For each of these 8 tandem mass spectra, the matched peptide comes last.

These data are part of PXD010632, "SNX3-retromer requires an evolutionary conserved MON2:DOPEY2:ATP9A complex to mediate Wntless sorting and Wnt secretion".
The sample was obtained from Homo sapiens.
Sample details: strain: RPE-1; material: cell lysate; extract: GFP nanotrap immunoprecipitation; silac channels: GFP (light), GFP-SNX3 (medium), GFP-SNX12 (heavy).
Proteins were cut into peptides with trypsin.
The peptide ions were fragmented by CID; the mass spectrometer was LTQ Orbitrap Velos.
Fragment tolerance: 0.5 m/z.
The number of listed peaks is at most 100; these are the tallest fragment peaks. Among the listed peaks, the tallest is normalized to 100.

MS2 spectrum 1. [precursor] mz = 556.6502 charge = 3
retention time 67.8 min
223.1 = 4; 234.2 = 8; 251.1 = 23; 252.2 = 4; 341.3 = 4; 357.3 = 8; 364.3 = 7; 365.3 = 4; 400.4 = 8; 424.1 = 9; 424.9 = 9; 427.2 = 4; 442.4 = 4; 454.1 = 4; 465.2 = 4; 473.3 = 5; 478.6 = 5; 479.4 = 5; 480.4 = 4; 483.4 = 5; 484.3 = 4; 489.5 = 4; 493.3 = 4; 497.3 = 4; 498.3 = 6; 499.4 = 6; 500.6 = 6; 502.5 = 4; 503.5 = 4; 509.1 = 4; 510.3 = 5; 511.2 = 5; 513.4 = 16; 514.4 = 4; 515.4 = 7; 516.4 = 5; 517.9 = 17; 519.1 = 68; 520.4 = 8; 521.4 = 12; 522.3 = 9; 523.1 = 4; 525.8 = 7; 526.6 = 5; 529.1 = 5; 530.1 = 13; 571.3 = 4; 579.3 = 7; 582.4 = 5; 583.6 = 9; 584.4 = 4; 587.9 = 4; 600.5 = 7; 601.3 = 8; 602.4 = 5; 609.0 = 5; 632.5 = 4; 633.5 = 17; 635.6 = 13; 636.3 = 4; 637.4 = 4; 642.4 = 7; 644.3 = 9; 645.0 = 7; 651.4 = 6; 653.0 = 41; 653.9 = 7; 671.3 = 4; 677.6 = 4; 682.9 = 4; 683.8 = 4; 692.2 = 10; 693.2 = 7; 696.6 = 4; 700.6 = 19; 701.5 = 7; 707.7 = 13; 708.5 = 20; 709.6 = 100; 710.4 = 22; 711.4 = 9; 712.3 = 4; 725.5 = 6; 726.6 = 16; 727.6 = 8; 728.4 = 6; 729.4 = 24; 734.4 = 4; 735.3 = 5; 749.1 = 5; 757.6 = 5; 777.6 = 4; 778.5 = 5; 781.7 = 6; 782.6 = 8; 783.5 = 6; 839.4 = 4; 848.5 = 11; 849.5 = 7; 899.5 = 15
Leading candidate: LHISQLQHENSILK(+8)
Probability: 99%
Assigned peaks: 582.4: y5, 848.5: y7, 653.0: y11^2+, 709.6: y12^2+, 519.1: y13^3+, 251.1: b2, 579.3: b5, 635.6: b11-H2O^2+, 700.6: y12-H2O^2+ or b12^2+, 849.5: y7 iso1

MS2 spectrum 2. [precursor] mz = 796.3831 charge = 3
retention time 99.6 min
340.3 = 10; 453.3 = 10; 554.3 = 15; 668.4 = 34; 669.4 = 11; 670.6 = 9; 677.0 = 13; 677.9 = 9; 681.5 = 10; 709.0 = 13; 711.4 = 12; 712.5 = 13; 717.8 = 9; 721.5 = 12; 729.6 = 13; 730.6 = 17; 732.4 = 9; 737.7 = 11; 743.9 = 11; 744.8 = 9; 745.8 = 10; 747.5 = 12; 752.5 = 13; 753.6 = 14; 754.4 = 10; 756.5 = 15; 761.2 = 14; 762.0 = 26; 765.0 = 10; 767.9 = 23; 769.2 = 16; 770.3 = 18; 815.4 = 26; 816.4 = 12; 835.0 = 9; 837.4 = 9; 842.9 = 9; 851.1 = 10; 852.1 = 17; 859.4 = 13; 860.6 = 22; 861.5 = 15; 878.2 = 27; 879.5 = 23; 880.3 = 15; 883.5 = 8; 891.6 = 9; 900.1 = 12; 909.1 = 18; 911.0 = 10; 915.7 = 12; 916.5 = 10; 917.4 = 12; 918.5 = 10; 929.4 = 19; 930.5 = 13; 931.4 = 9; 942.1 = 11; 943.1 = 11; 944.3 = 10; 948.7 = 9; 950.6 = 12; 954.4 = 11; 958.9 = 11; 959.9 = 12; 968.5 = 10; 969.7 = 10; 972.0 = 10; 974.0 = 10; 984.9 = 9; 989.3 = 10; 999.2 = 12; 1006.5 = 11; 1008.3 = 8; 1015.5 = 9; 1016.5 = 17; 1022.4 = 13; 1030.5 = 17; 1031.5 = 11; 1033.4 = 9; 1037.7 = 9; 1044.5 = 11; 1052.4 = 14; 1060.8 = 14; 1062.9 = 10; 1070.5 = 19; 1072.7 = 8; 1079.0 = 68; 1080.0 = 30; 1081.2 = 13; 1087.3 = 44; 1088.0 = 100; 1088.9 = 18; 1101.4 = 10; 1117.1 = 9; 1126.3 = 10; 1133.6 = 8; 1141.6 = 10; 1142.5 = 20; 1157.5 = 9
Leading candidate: NVNNEVHFFENNNFNTIANK(+8)
Probability: 99%
Assigned peaks: 340.3: y3, 453.3: y4, 554.3: y5, 668.4: y6, 815.4: y7, 929.4: y8, 1157.5: y10, 859.4: y14^2+, 1030.5: y17^2+, 1087.3: y18^2+, 954.4: b8, 1101.4: b9, 860.6: b14^2+, 917.4: b15^2+, 1117.1: b19^2+, 669.4: y6 iso1, 816.4: y7 iso1, 930.5: y8 iso1

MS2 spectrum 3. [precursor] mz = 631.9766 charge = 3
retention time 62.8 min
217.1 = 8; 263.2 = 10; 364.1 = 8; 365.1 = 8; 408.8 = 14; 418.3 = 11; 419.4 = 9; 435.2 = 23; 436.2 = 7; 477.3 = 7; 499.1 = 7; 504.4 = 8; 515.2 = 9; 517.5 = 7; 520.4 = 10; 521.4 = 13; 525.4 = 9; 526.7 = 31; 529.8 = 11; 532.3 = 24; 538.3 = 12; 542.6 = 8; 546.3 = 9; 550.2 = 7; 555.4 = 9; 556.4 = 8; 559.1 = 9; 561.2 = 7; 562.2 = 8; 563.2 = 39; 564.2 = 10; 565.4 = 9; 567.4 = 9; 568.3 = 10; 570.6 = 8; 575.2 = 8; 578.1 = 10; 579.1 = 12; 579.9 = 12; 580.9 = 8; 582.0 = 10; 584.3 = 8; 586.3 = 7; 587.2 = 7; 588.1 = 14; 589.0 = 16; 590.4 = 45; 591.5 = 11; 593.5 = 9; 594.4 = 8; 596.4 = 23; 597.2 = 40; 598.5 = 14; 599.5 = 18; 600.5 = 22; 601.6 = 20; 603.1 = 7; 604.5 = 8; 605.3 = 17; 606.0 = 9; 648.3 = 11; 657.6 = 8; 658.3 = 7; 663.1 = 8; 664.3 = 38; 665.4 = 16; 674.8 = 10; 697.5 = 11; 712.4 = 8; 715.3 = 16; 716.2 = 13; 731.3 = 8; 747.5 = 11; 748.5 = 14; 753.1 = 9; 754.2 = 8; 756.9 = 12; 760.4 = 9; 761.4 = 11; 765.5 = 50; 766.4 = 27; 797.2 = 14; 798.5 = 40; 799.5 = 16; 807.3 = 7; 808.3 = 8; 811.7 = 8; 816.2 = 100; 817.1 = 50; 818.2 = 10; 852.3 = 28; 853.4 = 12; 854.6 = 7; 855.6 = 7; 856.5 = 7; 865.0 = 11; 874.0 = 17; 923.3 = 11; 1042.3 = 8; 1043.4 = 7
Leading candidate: FDTTC(cam)K(+8)PLASTTQYSR(+10)
Probability: 99%
Assigned peaks: 435.2: y3, 563.2: y4, 664.3: y5, 765.5: y6, 852.3: y7, 567.4: y10^2+, 715.3: y12^2+, 816.2: y14^2+, 874.0: y15^2+, 364.1: b3, 761.4: b6, 855.6: b15^2+, 546.3: y4-NH3, 597.2: a5, 436.2: y3 iso1, 564.2: y4 iso1, 665.4: y5 iso1, 766.4: y6 iso1, 853.4: y7 iso1

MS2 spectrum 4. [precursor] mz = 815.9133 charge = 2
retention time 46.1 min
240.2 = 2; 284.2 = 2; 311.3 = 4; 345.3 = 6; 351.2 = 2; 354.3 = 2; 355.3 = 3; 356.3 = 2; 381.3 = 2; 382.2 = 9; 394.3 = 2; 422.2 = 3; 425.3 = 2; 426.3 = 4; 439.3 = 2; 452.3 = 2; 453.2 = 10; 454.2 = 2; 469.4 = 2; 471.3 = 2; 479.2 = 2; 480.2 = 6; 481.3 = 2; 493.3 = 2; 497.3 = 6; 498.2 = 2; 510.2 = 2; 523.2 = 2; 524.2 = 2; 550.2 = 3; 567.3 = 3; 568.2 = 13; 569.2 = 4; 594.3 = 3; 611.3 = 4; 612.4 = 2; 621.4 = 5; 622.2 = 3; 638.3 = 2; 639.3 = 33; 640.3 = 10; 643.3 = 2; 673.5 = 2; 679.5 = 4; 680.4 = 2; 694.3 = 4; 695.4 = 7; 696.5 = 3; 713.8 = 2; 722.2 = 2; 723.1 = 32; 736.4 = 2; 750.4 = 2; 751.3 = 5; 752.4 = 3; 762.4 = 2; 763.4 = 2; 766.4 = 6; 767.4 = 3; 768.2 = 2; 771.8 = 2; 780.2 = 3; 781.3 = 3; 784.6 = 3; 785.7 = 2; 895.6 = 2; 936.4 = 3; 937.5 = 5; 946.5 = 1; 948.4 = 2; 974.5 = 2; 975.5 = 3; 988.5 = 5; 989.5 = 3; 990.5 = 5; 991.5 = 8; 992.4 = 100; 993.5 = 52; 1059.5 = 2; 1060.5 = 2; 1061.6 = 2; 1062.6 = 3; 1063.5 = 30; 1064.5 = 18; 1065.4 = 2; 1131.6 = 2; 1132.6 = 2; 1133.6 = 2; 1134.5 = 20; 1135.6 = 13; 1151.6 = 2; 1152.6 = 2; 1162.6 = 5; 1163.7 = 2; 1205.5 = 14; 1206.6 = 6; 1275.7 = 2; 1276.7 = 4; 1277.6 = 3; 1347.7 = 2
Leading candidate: GEPAAAAAPEAGASPVEK(+8)
Probability: 99%
Assigned peaks: 480.2: y4, 567.3: y5, 638.3: y6, 695.4: y7, 766.4: y8, 992.4: y10, 1063.5: y11, 1134.5: y12, 1205.5: y13, 1276.7: y14, 723.1: y16^2+, 426.3: b5, 497.3: b6, 568.2: b7, 639.3: b8, 736.4: b9, 936.4: b11, 1151.6: b14, 479.2: b6-H2O, 611.3: a8, 481.3: y4 iso1, 498.2: b6 iso1, 569.2: b7 iso1, 640.3: b8 iso1, 696.5: y7 iso1, 767.4: y8 iso1, 1135.6: y12 iso1, 1206.6: y13 iso1, 1277.6: y14 iso1

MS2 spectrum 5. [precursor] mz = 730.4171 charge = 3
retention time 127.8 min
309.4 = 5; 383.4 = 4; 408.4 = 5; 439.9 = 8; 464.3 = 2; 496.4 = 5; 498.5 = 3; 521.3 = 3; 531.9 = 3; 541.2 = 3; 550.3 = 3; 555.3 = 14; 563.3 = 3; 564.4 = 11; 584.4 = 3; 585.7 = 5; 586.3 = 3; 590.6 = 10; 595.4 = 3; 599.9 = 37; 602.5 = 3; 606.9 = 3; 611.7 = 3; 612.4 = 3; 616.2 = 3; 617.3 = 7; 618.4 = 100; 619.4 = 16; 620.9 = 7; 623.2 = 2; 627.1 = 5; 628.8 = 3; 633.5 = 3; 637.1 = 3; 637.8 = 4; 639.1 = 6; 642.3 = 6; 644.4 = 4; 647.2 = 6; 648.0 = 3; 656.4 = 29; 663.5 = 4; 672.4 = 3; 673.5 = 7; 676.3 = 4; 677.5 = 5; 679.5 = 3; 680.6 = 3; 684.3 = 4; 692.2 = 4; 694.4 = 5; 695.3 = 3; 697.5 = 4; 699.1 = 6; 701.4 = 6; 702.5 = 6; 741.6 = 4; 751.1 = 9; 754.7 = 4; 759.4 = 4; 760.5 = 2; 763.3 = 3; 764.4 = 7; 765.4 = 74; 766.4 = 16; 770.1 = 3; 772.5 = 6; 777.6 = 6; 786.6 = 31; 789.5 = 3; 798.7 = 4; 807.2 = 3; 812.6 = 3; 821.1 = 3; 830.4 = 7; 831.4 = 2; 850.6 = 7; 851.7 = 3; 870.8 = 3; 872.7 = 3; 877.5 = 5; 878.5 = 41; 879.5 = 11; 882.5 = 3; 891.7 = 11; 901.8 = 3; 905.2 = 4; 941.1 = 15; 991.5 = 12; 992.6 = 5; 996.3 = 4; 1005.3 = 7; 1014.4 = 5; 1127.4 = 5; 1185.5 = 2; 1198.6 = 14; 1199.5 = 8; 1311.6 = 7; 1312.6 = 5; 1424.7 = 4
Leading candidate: FVHFIDAPSLALIM(ox)PIVQR(+6)
Probability: 99%
Assigned peaks: 521.3: y4, 618.4: y5, 765.4: y6, 878.5: y7, 991.5: y8, 531.9: y9^2+, 644.4: b5, 759.4: b6, 830.4: b7, 1014.4: b9, 564.4: b10^2+, 1198.6: b11, 599.9: b11^2+, 1311.6: b12, 656.4: b12^2+, 1424.7: b13, 786.6: b14^2+, 891.7: b16^2+, 941.1: b17^2+, 555.3: b10-H2O^2+, 590.6: b11-H2O^2+, 619.4: y5 iso1, 760.5: b6 iso1, 766.4: y6 iso1, 831.4: b7 iso1, 879.5: y7 iso1, 992.6: y8 iso1, 1199.5: b11 iso1, 1312.6: b12 iso1

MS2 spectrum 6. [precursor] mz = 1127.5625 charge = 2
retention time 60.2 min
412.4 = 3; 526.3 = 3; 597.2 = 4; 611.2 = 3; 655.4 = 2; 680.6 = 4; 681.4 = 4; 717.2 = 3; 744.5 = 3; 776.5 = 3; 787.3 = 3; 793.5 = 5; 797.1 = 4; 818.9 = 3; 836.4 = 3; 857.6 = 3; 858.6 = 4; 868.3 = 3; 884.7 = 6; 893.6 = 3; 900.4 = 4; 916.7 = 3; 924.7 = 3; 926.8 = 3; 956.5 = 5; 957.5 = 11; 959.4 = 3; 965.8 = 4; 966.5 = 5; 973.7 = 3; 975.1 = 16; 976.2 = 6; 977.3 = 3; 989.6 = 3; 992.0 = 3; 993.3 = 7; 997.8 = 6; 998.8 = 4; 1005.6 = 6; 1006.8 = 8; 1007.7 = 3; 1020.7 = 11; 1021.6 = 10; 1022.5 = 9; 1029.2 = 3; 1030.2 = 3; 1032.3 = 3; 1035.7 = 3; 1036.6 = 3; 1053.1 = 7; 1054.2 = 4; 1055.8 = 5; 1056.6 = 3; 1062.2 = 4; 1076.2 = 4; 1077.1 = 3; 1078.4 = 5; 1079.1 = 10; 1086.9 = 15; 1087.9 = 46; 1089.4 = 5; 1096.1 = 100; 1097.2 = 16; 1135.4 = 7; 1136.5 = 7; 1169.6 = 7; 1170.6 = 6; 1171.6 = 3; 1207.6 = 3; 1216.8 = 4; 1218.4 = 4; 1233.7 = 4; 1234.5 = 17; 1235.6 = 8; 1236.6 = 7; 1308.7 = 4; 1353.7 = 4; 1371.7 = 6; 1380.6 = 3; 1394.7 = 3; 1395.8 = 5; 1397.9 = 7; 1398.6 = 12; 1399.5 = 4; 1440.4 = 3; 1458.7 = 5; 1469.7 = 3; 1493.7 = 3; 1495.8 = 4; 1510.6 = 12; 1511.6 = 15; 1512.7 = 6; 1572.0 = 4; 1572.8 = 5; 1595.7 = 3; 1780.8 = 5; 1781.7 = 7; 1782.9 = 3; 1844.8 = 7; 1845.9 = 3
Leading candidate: LEYNYNSHNVYIM(ox)ADK(+4)QK(+4)
Probability: 99%
Assigned peaks: 526.3: y4, 744.5: y6, 857.6: y7, 1020.7: y8, 1233.7: y10, 1572.0: y13, 1006.8: y16^2+, 1135.4: b9, 1234.5: b10, 1397.9: b11, 1510.6: b12, 1380.6: b11-NH3, 1493.7: b12-NH3, 655.4: a5, 1235.6: b10 iso1

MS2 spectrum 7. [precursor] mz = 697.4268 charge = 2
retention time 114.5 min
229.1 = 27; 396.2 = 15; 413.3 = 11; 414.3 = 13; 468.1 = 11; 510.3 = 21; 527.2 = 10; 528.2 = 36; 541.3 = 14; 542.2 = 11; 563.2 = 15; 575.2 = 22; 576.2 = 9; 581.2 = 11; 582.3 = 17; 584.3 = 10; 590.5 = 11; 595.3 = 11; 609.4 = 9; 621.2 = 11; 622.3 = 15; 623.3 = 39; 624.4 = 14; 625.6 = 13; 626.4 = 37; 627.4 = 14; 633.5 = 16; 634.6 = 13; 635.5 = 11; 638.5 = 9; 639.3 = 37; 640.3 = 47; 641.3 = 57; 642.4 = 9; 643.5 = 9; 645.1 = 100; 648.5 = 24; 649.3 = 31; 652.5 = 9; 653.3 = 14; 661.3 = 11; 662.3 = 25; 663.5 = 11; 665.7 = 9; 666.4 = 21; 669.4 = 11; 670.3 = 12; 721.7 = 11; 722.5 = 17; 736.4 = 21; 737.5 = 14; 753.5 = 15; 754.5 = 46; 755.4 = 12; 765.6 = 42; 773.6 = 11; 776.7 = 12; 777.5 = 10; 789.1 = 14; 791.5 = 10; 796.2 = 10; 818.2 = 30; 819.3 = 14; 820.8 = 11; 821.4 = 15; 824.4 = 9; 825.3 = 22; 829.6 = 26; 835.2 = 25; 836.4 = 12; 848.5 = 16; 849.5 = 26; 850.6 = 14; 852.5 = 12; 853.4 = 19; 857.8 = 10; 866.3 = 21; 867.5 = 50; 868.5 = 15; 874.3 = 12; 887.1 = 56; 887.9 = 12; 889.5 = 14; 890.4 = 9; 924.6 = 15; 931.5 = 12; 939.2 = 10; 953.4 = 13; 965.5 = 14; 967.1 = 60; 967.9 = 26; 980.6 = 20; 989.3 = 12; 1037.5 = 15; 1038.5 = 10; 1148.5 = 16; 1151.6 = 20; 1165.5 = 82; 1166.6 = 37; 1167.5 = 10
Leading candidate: IENGLLLLNGKPL
Probability: 99%
Assigned peaks: 229.1: y2, 528.2: y5, 641.3: y6, 754.5: y7, 867.5: y8, 1151.6: y11, 527.2: b5, 640.3: b6, 753.5: b7, 1165.5: b11, 622.3: b6-H2O, 848.5: b8-H2O, 396.2: y4-H2O or b4-H2O, 414.3: y4 or b4, 510.3: y5-H2O or b5-NH3, 980.6: y9 or b9, 1037.5: b10 or y10, 642.4: y6 iso1, 755.4: y7 iso1, 868.5: y8 iso1, 1166.6: b11 iso1

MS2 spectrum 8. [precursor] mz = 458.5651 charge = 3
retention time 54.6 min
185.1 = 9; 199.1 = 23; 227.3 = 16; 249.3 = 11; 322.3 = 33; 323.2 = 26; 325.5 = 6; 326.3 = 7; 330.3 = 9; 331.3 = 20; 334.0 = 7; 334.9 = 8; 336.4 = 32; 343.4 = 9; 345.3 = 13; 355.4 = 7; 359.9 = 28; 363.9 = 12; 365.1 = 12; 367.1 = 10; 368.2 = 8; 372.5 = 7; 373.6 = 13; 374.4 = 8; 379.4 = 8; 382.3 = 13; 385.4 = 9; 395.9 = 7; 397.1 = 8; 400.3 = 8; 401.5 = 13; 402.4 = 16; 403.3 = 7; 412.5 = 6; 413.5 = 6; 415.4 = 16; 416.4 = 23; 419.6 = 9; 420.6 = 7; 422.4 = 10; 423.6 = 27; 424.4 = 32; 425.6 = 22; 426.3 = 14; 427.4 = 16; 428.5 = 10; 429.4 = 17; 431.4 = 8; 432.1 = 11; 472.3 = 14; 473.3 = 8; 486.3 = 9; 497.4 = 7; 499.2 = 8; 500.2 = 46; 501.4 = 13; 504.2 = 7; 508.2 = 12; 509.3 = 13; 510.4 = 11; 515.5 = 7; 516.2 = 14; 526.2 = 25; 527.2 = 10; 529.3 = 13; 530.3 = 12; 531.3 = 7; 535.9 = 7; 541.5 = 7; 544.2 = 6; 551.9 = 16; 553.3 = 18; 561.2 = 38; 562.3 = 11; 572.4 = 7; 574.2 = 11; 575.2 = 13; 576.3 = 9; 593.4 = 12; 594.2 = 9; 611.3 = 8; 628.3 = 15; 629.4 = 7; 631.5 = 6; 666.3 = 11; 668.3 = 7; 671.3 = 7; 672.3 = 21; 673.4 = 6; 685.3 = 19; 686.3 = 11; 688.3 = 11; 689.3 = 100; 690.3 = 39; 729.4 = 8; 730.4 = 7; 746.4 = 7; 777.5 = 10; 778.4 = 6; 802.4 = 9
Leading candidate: QHLFYGQYEGK(+4)
Probability: 98%
Assigned peaks: 500.2: y4, 628.3: y5, 685.3: y6, 343.4: y6^2+, 424.4: y7^2+, 526.2: b4, 689.3: b5, 345.3: b5^2+, 746.4: b6, 668.3: y6-NH3, 508.2: b4-H2O, 671.3: b5-H2O, 336.4: b5-H2O^2+, 501.4: y4 iso1, 527.2: b4 iso1, 629.4: y5 iso1, 686.3: y6 iso1, 690.3: b5 iso1